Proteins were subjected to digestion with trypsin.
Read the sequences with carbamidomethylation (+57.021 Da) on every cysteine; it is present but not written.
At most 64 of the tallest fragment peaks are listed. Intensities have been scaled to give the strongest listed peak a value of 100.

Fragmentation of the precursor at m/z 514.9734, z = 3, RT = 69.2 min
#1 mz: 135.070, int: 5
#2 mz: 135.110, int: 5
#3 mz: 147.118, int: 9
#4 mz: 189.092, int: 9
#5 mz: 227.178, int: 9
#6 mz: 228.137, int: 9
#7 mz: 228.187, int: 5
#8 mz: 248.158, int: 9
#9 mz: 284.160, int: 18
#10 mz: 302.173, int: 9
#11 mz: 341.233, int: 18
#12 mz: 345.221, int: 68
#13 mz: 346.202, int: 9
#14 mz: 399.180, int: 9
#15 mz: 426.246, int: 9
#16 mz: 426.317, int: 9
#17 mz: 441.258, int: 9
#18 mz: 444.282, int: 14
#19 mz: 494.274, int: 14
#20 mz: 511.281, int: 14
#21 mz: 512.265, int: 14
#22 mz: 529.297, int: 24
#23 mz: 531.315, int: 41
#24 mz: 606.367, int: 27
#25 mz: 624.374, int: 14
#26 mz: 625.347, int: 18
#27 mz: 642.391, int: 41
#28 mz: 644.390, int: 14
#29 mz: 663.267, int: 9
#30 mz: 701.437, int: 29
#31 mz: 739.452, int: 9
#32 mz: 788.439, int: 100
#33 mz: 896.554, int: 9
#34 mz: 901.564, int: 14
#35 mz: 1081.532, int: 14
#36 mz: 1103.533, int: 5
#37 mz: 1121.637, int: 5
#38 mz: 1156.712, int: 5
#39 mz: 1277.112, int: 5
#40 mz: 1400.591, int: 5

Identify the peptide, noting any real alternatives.
STLLNILSGLSVPTK
Probability: 0.99
Other contenders: n/a

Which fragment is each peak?
- 147.12: y1
- 189.09: b2
- 227.18: internal-LL
- 228.14: internal-LN
- 248.16: y2
- 284.16: b3-H2O
- 302.17: b3
- 345.22: y3
- 444.28: y4
- 511.28: b5-H2O
- 512.27: b5-NH3
- 529.30: b5
- 531.32: y5
- 624.37: b6-H2O
- 625.35: b6-NH3
- 642.39: b6
- 644.39: y6
- 701.44: y7
- 788.44: y8
- 901.56: y9

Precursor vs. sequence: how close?
Theory gives m/z 514.9749; the error is then -2.9 ppm.

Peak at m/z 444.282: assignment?
The ion y4 gives the peak at m/z 444.282; it corresponds to the last 4 residues (VPTK), charge 1+.